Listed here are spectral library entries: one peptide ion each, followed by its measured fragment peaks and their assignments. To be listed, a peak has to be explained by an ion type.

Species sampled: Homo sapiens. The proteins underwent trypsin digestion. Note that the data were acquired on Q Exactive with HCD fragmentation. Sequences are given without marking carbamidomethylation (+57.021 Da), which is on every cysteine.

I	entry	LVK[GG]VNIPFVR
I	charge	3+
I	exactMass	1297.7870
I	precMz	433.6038
|idx|m/e|relative abundance|Annotation|
|---:|---:|---:|---:|
|1|120.081|62|Imm-F|
|2|158.093|32|y1-NH3|
|3|175.119|217|y1|
|4|185.165|198|a2|
|5|200.140|35|internal-NI-CO|
|6|213.160|67|b2|
|7|214.119|45|internal-VN|
|8|217.134|115|internal-PF-CO|
|9|219.150|43|b3-H2O++|
|10|228.135|26|internal-NI|
|11|245.129|126|internal-PF|
|12|247.145|24|internal-FV|
|13|257.161|54|y2-NH3|
|14|259.658|290|y4++|
|15|274.188|83|y2|
|16|314.219|34|internal-VK[GG]-CO|
|17|327.203|16|internal-VNI|
|18|342.214|76|internal-VK[GG]|
|19|344.197|35|internal-PFV|
|20|404.230|33|y3-NH3|
|21|421.256|234|y3|
|22|438.273|28|b3-NH3|
|23|441.282|17|internal-VK[GG]V|
|24|455.299|49|b3|
|25|456.258|184|internal-K[GG]VN|
|26|501.283|85|y4-NH3|
|27|518.310|999|y4|
|28|554.367|34|b4|
|29|555.327|16|internal-VK[GG]VN|
|30|569.341|32|internal-K[GG]VNI|
|31|651.384|31|b5-NH3|
|32|668.409|71|b5|
|33|745.435|28|y6|
Confidence: 99%

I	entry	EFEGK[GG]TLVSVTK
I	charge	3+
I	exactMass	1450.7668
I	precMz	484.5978
|idx|m/e|relative abundance|Annotation|
|---:|---:|---:|---:|
|1|102.056|386|a1|
|2|120.081|794|Imm-F|
|3|129.103|649|y1-H2O|
|4|130.087|242|y1-NH3|
|5|147.113|428|y1|
|6|230.150|280|y2-H2O|
|7|248.161|861|y2|
|8|249.124|418|a2|
|9|259.108|370|b2-H2O|
|10|277.120|96|b2|
|11|288.156|89|internal-SVT|
|12|347.229|204|y3|
|13|388.151|147|b3-H2O|
|14|401.216|135|internal-GK[GG]T|
|15|411.199|97|internal-EGK[GG]-H2O|
|16|429.210|131|internal-EGK[GG]|
|17|434.262|999|y4|
|18|533.331|839|y5|
|19|646.416|227|y6|
|20|747.467|171|y7|
Confidence: 99%